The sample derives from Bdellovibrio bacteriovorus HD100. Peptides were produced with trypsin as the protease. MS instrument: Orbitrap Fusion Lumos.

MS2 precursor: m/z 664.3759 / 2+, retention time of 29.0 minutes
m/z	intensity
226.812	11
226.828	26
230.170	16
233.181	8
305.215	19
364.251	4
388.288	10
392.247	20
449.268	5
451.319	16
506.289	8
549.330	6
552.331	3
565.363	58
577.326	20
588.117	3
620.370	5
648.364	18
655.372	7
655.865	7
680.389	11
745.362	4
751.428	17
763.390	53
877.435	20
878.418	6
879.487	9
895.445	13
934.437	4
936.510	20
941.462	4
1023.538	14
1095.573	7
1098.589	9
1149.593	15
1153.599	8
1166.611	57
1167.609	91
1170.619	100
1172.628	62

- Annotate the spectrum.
  451.319 is y1 +K[TMTpro]; 565.363 is y2 +N; 680.389 is y3 +D; 751.428 is y4 +A; 879.487 is y6 +GA; 936.510 is y7 +G; 392.247 is b1 +[TMTpro]-S; 449.268 is b2 +G; 506.289 is b3 +G; 577.326 is b4 +A; 648.364 is b5 +A; 763.390 is b6 +D; 877.435 is b7 +N; 364.251 is a1; 549.330 is a4; 620.370 is a5; 655.372 is parent-H2O^2+; 655.865 is parent-NH3^2+; 305.215 is intact tag

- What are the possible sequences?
  [TMTpro]-SGGAADNK[TMTpro] [confident, 99%]